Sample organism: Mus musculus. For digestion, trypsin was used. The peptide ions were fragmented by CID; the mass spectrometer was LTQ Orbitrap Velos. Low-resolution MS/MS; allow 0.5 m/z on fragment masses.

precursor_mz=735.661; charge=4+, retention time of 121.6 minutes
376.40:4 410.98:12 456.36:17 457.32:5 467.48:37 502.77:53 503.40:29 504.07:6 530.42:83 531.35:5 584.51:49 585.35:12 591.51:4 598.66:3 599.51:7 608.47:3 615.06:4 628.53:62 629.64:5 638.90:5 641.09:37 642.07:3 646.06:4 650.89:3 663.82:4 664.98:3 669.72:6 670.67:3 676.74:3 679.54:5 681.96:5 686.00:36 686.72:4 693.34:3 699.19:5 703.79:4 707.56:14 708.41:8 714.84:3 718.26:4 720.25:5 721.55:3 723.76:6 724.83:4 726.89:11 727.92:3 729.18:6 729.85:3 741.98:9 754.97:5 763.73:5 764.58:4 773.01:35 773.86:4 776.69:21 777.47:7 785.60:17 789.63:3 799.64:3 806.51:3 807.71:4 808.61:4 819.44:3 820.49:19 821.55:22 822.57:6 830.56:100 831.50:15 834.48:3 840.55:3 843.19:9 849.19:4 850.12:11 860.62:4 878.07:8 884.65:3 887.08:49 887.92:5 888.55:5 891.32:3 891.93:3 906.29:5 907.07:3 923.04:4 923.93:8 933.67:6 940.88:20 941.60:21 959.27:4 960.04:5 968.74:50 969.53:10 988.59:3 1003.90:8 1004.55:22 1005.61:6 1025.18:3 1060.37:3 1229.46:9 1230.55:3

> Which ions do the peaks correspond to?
{"410.98": "b6 2+", "456.36": "b2", "457.32": "b2 M+1", "467.48": "b7 2+", "530.42": "y7 2+", "584.51": "b9 2+", "628.53": "y9 2+", "641.09": "b10 2+", "686.00": "y10 2+", "707.56": "b5 or y17 3+", "741.98": "b12 2+", "773.01": "y12 2+", "776.69": "b13-H2O 2+", "785.60": "b13 2+", "820.49": "b6", "821.55": "y13-H2O 2+", "830.56": "y13 2+", "843.19": "b14 2+", "878.07": "y14-H2O 2+", "887.08": "y14 2+", "933.67": "b7", "940.88": "b16 2+", "968.74": "y15 2+", "1003.90": "y16 2+"}

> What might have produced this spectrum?
[+229.1629]-ILPPGLLAYLDSSDPVPEK[+229.1629]DADR
Confidence in the match: 99%